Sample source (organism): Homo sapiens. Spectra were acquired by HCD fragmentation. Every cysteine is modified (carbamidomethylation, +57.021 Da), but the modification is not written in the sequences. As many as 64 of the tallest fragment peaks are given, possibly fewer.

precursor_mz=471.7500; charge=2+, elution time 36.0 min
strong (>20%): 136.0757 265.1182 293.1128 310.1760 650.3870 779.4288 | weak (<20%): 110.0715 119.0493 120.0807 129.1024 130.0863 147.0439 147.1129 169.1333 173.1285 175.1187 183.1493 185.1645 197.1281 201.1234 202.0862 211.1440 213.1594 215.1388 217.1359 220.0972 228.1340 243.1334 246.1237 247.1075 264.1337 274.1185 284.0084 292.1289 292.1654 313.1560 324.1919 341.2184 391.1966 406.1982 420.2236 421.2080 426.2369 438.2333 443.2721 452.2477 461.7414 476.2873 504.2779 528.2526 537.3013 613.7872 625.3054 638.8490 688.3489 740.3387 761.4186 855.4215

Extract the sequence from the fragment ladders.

Since the precursor at m/z 471.7500 has charge 2+, its neutral mass is 941.485 Da.

y fragments, read from the C-terminus, starting with one water and one proton (19.018):
y1 147.1129: +128.0951 = K
y2 310.1760: +163.0631 = Y
y3 438.2333: +128.0573 = Q
y4 537.3013: +99.0680 = V
y5 650.3870: +113.0857 = L/I
y6 779.4288: +129.0418 = E
Last y ion to whole peptide (MH+): 163.06 = Y

In the b series, reading runs from the N-terminus and begins at a proton (1.007):
b2 293.1128: +292.1055 = a gap that could be E + Y
b3 406.1982: +113.0854 = L/I

The peptide comes out as YELVQYK, calculated mass 941.486 Da. The steps do not tell L from I, so the letters chosen there are not shown by the ladders.

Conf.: very high
Identified fragments: 129.1024: y1-H2O | 130.0863: y1-NH3 | 136.0757: imm(Y) | 147.1129: y1 | 185.1645: int. LV-CO | 213.1594: int. LV | 215.1388: int. EL-CO | 228.1340: int. VQ | 243.1334: int. EL | 264.1337: int. QY-CO | 265.1182: a2 | 292.1289: int. QY | 292.1654: y2-H2O | 293.1128: b2 | 310.1760: y2 | 341.2184: int. LVQ | 391.1966: int. VQY | 406.1982: b3 | 420.2236: y3-H2O | 421.2080: y3-NH3 | 438.2333: y3 | 504.2779: int. LVQY | 537.3013: y4 | 650.3870: y5 | 761.4186: y6-H2O | 779.4288: y6